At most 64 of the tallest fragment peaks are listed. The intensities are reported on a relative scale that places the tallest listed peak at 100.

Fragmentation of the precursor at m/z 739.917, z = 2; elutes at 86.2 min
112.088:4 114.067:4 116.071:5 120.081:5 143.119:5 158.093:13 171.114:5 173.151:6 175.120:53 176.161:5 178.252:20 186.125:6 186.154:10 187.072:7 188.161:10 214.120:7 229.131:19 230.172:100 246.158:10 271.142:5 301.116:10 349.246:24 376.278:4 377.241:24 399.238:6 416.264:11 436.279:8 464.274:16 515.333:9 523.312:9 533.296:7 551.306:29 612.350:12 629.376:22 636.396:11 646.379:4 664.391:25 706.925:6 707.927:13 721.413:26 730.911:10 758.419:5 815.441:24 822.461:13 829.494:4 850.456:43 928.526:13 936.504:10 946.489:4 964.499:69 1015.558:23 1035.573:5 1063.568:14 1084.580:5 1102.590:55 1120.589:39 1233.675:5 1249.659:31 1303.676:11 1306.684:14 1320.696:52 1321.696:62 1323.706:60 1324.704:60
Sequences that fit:
#1 [+229.1629]-FSSLGENVGIAR - 99%
Chemical formula: C62[13C]4H108N17[15N]O20 | Theoretical neutral mass: 1477.8092 Da | Matched intensity: 69% | Source protein: Anti-sigma F factor (spoIIAB, B8FPM7) | Protein positions: 10-21 | Organism: Desulfitobacterium hafniense
Ion assignments:
112.088 4 imm R-NH3
114.067 4 unassigned
116.071 5 unassigned
120.081 5 imm F
143.119 5 int LG-CO
158.093 13 y1-NH3
171.114 5 int LG
173.151 6 unassigned
175.120 53 y1
176.161 5 unassigned
178.252 20 unassigned
186.125 6 int NV-CO
186.154 10 unassigned
187.072 7 int GE
188.161 10 unassigned
214.120 7 int NV
229.131 19 y2-NH3
230.172 100 tag ion
246.158 10 y2
271.142 5 int NVG
301.116 10 int GEN
349.246 24 a1
376.278 4 unassigned
377.241 24 b1
399.238 6 y4-NH3
416.264 11 y4
436.279 8 a2
464.274 16 b2
515.333 9 y5
523.312 9 a3
533.296 7 b3-H2O
551.306 29 b3
612.350 12 y6-NH3
629.376 22 y6
636.396 11 a4
646.379 4 b4-H2O
664.391 25 b4
706.925 6 unassigned
707.927 13 unassigned
721.413 26 b5
730.911 10 precursor-H2O 2+
758.419 5 y7
815.441 24 y8
822.461 13 a6
829.494 4 unassigned
850.456 43 b6
928.526 13 y9
936.504 10 a7
946.489 4 b7-H2O
964.499 69 b7
1015.558 23 y10
1035.573 5 a8
1063.568 14 b8
1084.580 5 y11-H2O
1102.590 55 y11
1120.589 39 b9
1233.675 5 b10
1249.659 31 unassigned
1303.676 11 unassigned
1306.684 14 unassigned
1320.696 52 unassigned
1321.696 62 unassigned
1323.706 60 unassigned
1324.704 60 unassigned

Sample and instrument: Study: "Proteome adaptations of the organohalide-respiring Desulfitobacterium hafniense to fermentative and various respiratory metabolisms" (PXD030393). Sample organism: Desulfitobacterium hafniense DCB-2. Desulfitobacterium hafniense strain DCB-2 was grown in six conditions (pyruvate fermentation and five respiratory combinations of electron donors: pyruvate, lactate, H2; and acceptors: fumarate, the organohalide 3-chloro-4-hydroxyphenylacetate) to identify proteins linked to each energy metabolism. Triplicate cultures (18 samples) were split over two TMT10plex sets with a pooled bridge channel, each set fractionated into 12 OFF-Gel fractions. The enzyme used for digestion was trypsin. Instrument: Orbitrap Fusion Lumos; fragmentation: HCD.